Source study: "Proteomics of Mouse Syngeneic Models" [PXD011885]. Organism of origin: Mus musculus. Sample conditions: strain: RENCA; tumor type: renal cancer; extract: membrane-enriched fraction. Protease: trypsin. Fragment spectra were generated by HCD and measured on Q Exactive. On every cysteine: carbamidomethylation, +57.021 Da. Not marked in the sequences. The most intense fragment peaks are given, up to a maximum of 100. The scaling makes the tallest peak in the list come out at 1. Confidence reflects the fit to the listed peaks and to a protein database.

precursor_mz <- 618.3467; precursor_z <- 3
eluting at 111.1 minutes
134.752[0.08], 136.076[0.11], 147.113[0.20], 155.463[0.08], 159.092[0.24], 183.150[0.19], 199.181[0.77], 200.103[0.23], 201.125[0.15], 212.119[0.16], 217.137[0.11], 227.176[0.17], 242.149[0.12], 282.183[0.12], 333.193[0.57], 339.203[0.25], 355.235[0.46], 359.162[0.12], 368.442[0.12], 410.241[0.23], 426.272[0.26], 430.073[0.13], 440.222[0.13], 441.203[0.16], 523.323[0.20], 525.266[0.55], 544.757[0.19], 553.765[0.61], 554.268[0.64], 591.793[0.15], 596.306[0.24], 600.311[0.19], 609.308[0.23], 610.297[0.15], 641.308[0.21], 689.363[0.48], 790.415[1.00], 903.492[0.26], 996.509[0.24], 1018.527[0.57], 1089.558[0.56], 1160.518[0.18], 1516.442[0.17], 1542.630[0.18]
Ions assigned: 147.113 y1 +K, 333.193 y2 +W, 689.363 y5 +EQV, 790.415 y6 +T, 903.492 y7 +L, 1018.527 y8 +D, 1089.558 y9 +A, 609.308 y10^2 +Q, 227.176 b2 +LL, 355.235 b3 +Q, 426.272 b4 +A, 523.323 b5 +P, 600.311 y10-H2O^2, 199.181 a2, 200.103 int QA, 242.149 int LQ, 282.183 int APL, 339.203 int PLQ, 410.241 int LQAP, 525.266 int PLQAD, 159.092 W immonium
Likeliest peptide: LLQAPLQADLTEQVWK (secure, 99%)
PTMs: none
Monoisotopic mass: 1852.0094 Da
Error: +4.8 ppm
Bond coverage: 12 of 15
Protein match: Scavenger receptor class A member 5 (Scara5, Q8K299)
Location: 112-127
Order not fixed by the main ion series: E12-V14